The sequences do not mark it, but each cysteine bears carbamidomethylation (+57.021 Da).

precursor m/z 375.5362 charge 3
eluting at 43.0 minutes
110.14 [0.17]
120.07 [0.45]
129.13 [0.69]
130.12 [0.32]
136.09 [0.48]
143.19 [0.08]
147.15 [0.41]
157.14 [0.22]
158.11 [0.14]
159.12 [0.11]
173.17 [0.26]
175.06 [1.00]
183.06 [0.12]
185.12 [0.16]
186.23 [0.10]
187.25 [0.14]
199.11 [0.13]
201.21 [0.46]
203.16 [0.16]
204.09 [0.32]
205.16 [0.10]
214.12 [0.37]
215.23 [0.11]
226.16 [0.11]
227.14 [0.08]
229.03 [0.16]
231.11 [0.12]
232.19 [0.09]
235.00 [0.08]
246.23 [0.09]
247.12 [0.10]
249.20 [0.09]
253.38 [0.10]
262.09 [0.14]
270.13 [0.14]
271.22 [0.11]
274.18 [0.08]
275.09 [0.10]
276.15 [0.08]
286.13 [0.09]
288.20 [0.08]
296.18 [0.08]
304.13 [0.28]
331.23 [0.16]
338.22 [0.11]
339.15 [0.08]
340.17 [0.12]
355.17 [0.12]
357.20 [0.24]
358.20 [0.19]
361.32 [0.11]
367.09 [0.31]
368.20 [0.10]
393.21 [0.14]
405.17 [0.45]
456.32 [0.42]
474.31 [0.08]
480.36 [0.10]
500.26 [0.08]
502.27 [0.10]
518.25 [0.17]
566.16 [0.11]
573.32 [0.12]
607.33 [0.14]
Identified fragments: y1 = 175.06; y2 = 304.13; y3 = 405.17; y4 = 518.25; y6^2 = 367.09; b3 = 393.21; b5 = 607.33; y2-18 = 286.13; y4-18 = 500.26; b2-17 = 275.09; b4-18 = 474.31; imm(Y) = 136.09
First choice: KYTVDLTER - 99%
Modified residues: none | Calculated mass: 1123.5873 Da | Precursor error: -0.5 ppm | Explained intensity: 27% | Backbone bonds with an ion: 5 of 8

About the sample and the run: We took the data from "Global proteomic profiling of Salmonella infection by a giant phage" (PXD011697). Sample species: Salmonella phage SPN3US. Sample conditions: material: cells; medium: M9CA medium with glucose. The digest was prepared with trypsin. Acquisition instrument: Orbitrap Fusion Lumos. MS2 resolution: low (0.5 m/z tolerance).